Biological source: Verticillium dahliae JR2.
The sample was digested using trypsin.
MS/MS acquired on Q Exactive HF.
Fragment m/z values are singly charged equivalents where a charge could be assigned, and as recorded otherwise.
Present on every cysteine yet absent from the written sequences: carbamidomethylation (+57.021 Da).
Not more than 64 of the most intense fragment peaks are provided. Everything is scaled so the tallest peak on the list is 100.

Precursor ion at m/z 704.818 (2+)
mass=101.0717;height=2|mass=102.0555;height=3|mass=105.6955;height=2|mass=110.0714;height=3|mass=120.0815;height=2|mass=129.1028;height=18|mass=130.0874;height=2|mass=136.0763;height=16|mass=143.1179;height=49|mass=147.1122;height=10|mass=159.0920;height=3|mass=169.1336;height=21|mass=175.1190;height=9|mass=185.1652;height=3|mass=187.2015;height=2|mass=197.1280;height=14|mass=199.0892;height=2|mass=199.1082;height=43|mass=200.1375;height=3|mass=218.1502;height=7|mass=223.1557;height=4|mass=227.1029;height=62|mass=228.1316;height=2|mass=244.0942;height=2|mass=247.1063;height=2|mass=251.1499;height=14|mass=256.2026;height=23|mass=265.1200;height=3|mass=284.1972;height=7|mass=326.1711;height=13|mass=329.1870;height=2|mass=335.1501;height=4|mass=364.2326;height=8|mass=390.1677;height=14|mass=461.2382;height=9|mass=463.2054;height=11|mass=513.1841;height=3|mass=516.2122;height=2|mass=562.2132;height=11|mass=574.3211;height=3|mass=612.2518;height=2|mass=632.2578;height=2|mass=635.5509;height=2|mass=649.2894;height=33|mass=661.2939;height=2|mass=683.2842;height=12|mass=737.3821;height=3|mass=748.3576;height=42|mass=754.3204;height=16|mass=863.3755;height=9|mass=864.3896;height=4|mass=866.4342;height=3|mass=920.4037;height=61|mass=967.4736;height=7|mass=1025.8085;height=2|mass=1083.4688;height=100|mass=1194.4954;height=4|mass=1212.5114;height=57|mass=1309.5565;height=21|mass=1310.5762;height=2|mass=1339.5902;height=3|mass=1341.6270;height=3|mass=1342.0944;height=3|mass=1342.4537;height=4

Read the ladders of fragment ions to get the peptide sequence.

With a charge of 2+, the precursor at m/z 704.818 amounts to 1407.621 Da as a neutral molecule.

In the y series, reading runs from the C-terminus and begins at water plus a proton (19.018):
y1 175.1190: +156.1012 = R
y2 335.1501: +160.0311 = C(+57.02)
y3 463.2054: +128.0553 = Q
y4 649.2894: +186.0840 = W
y5 748.3576: +99.0682 = V
y6 863.3755: +115.0179 = D
y7 920.4037: +57.0282 = G
y8 1083.4688: +163.0651 = Y
y9 1212.5114: +129.0426 = E
y10 1309.5565: +97.0451 = P
Last y ion to whole peptide (MH+): 99.07 = V

Reading the b ions from the N-terminus, with a proton (1.007) as the start:
b2 197.1280: +196.1207 = possibly P + V
b3 326.1711: +129.0431 = E

The assignment is VPEYGDVWQCR, and calculation gives its mass as 1407.624 Da.

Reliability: secure, 99%
Annotated peaks:
101.0717  Imm-Q
102.0555  Imm-E
136.0763  Imm-Y
159.0920  Imm-W
169.1336  a2+
175.1190  y1+
197.1280  b2+
199.1082  int(PE-CO)
227.1029  int(PE)
326.1711  b3+
335.1501  y2+
390.1677  int(PEY)
463.2054  y3+
562.2132  int(PEYGD)
632.2578  y4-NH3+
649.2894  y4+
748.3576  y5+
863.3755  y6+
920.4037  y7+
1083.4688  y8+
1194.4954  y9-H2O+
1212.5114  y9+
1309.5565  y10+